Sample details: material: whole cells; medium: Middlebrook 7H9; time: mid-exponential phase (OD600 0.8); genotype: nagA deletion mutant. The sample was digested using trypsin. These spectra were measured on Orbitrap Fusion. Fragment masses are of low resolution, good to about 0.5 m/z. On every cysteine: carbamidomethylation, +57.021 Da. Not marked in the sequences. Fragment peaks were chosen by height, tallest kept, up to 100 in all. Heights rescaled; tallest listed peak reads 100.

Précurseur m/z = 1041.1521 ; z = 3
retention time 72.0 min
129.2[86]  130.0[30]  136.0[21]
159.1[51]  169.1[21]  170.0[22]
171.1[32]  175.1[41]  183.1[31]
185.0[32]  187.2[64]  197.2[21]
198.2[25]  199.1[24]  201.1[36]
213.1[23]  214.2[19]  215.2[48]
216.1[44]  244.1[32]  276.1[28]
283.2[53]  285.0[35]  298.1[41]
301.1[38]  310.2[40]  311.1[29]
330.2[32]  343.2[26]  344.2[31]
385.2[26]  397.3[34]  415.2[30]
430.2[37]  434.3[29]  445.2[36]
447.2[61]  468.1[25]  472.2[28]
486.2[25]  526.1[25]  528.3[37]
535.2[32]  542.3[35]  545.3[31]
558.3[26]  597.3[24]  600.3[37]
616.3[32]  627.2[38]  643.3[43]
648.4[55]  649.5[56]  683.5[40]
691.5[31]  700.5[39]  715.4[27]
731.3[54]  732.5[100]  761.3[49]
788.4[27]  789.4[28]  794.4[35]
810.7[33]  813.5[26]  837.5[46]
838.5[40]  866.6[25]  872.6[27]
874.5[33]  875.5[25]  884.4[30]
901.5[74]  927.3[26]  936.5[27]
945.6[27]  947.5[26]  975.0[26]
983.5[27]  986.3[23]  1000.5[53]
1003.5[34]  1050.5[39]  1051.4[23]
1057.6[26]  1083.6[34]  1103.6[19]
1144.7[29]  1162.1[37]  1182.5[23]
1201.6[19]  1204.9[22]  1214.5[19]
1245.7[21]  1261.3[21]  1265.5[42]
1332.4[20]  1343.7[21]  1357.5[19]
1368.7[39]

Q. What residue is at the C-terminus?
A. Lysine (K)

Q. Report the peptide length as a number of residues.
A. Length: 28 residues.

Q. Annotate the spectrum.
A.
- 310.2: y2 +YK
- 447.2: y3 +H
- 837.5: y6 +M[Oxidation]NE
- 936.5: y7 +V
- 1050.5: y8 +N
- 1265.5: y11 +GSA
- 732.5: y13++ +PT
- 430.2: b3 +WDK
- 545.3: b4 +D
- 616.3: b5 +A
- 731.3: b6 +D
- 788.4: b7 +G
- 901.5: b8 +I
- 1000.5: b9 +V
- 1214.5: b11 +TL
- 129.2: y1-H2O
- 558.3: y4-H2O
- 1103.6: y9-H2O
- 945.6: y17-H2O++
- 884.4: b8-NH3
- 983.5: b9-NH3
- 1083.6: b10-H2O
- 136.0: imm(Y)
- 159.1: imm(W)
- 1051.4: y8 13C

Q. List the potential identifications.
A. {"WDKDADGIVTLTLDDPTGSANVM[Oxidation]NEHYK": 0.99}

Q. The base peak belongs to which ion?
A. The annotation at m/z 732.5 is y13++, which stands for the last 13 residues (PTGSANVMNEHYK), charge 2+.

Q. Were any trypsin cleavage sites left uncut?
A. 1: after K3.

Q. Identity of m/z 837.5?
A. That's y6 at m/z 837.5, in other words the last 6 residues (MNEHYK), charge 1+.

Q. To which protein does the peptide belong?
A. 3-hydroxyacyl-CoA dehydrogenase (MSMEG_5720, A0R465), residues 8 to 35.